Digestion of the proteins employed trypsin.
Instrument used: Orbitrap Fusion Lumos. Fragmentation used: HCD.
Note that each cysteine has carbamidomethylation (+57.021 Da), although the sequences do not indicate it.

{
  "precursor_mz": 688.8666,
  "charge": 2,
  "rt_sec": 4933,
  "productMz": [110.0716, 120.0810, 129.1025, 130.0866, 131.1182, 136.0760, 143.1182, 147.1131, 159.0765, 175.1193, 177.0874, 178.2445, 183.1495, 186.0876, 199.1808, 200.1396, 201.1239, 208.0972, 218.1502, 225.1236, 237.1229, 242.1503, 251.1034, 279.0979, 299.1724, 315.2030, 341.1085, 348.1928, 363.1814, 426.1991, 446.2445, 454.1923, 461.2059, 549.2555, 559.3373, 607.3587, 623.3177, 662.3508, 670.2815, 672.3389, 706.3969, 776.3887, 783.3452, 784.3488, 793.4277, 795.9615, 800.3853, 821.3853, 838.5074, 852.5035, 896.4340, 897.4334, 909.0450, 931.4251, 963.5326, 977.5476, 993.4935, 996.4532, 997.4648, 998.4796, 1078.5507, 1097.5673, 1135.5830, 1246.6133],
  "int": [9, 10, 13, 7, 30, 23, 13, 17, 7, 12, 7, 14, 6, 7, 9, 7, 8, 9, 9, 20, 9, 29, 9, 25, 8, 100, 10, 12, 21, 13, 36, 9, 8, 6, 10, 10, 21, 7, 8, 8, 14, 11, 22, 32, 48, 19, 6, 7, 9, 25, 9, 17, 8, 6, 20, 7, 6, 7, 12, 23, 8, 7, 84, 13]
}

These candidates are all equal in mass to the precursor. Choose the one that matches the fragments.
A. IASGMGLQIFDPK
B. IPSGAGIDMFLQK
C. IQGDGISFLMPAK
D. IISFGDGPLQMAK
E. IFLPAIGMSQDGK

Answer: C
Counting the matched b and y ions gives 1 for A, 1 for B, 10 for C, 2 for D and 1 for E.

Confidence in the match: 0.99
What each peak is: 120.0810 Imm-F; 129.1025 y1-H2O+; 130.0866 y1-NH3+; 147.1131 y1+; 186.0876 internal QG; 200.1396 y2-H2O+; 201.1239 y2-NH3+; 218.1502 y2+; 225.1236 b2-NH3+; 242.1503 b2+; 299.1724 b3+; 315.2030 y3+; 348.1928 internal ISF; 446.2445 y4+; 454.1923 b5-NH3+; 623.3177 y12-H2O++; 706.3969 y6+; 793.4277 y7+; 963.5326 y9+; 1135.5830 y11+; 1246.6133 y12-NH3+